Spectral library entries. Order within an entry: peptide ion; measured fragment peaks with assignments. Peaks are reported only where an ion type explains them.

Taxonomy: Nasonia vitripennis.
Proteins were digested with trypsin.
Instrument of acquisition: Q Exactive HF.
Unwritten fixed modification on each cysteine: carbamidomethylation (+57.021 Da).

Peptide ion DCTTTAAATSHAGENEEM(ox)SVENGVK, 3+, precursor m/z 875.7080
248.070 20 a2
276.064 100 b2
417.243 25 y4
460.148 46 b4-H2O
546.280 35 y5
561.195 17 b5-H2O
732.390 19 y7
823.361 20 y15++
879.422 19 y8
917.401 24 y17++
952.912 53 y18++
956.435 22 y19-CH4SO++
988.428 93 y19++
991.955 20 y20-CH4SO++
1023.942 64 y20++
1024.449 88 y20++ isotope
1074.484 95 y21++
1116.499 22 y22-NH3++
1124.999 66 y22++
1143.531 42 y23-CH4SO++
1175.527 85 y23++
1437.616 43 y13
Reliability: firm

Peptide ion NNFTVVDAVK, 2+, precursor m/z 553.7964
84.081 43 immonium K-NH3
87.056 31 a1
88.040 30 immonium D
120.081 75 immonium F
129.102 100 y1-H2O
130.086 23 y1-NH3
143.118 27 internal-AV-CO
147.113 50 y1
171.112 35 internal-AV
173.128 30 internal-TV-CO
201.122 23 internal-TV
212.066 39 b2-NH3
229.093 81 b2
246.180 17 y2
317.217 19 y3
359.132 18 b3-NH3
376.159 20 b3
385.204 16 internal-VVDA
432.244 24 y4
531.314 33 y5
630.382 43 y6
731.429 77 y7
878.497 37 y8
Reliability: firm

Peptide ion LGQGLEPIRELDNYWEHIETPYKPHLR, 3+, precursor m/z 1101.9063
288.203 5 y2
522.314 40 y4
650.412 6 y5
695.882 35 y11++
760.406 9 y12++
853.445 7 y13++
910.525 71 y7
957.476 8 b16++
991.997 25 y15++
1011.573 50 y8
1017.497 5 b17-NH3++
1026.001 55 b17++
1082.544 39 b18++
1095.895 23 parent-H2O+++
1122.611 5 y9-H2O
1140.615 100 y9
1147.071 35 b19++
1188.590 16 b20-H2O++
1197.598 20 b20++
1253.702 41 y10
1321.710 43 b12
1353.686 8 y21++
1390.761 21 y11
1435.750 7 b13
1519.807 12 y12
1565.285 6 b26++
1598.823 12 b14
1784.898 13 b15
1913.948 41 b16
Reliability: firm

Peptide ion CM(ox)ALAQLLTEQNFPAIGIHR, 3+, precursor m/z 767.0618
175.119 12 y1
231.097 5 internal-TE
243.108 5 internal-QN
308.072 14 b2
312.178 9 y2
379.109 17 b3
382.233 11 y7++
482.283 21 y4
492.193 11 b4
563.230 6 b5
595.366 10 y5
666.408 8 y6
691.289 21 b6
763.456 100 y7
787.345 5 b7-NH3
804.372 20 b7
910.524 21 y8
917.455 8 b8
1024.568 25 y9
1135.596 7 y10-NH3
1152.624 12 y10
1281.666 10 y11
1382.716 16 y12
Reliability: firm

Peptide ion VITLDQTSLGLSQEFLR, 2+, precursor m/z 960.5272
175.119 29 y1
185.164 42 a2
187.144 19 internal-IT-CO
213.159 40 b2
215.138 28 internal-IT
296.196 23 b3-H2O
314.206 33 b3
330.165 18 internal-TLD
779.402 52 y6
892.491 19 y7
949.509 100 y8
1062.594 37 y9
1149.618 69 y10
1250.674 53 y11
1378.733 26 y12
1493.757 41 y13
1707.885 14 y15
1708.891 16 y15 isotope
Reliability: firm

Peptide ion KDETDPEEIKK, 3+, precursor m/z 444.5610
102.055 22 immonium E
129.102 98 y1-H2O
130.086 12 y1-NH3
147.112 28 y1
217.082 9 internal-TD
227.103 17 b2-NH3
244.128 5 b2
245.077 12 internal-DE
275.207 19 y2
356.144 22 b3-NH3
363.213 12 y6-H2O++
372.218 100 y6++
373.171 9 b3
388.289 13 y3
456.206 13 b4-H2O
469.228 10 internal-PEEI
474.217 9 b4
499.325 15 y4-H2O
517.334 34 y4
571.234 15 b5-H2O
572.222 24 b5-NH3
589.245 95 b5
628.364 9 y5-H2O
646.374 24 y5
743.430 27 y6
Reliability: firm